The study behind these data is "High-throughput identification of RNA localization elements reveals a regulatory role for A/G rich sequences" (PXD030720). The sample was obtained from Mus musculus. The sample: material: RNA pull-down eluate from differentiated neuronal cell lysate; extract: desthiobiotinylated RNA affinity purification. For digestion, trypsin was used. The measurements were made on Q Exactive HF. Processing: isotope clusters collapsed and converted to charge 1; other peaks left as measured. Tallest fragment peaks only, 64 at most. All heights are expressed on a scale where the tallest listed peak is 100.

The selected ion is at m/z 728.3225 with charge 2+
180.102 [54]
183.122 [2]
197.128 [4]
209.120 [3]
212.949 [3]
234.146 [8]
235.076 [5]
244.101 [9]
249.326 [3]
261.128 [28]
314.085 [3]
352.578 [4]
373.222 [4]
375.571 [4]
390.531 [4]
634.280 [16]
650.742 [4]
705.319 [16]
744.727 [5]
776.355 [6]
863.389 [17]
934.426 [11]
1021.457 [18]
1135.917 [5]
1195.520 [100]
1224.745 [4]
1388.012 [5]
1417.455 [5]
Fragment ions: 234.146 y2, 634.280 y6, 705.319 y7, 776.355 y8, 863.389 y9, 934.426 y10, 1021.457 y11, 1195.520 y13, 261.128 b2, 197.128 b2-64, 235.076 int. M[+15.9949]S
Candidates:
1. IM[+15.9949]SSSASAANGNDSK	99%
Mods: oxidation on M2 | Calculated monoisotopic mass: 1454.6307 Da | Error: -0.2 ppm | Bond coverage: 8 of 14 | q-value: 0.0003 | Precursor neutral mass: 1454.630 Da | Peptide ends: one end was not made by the enzyme | Residues the ladder does not order: I1-M2, N10-D13, S14-K15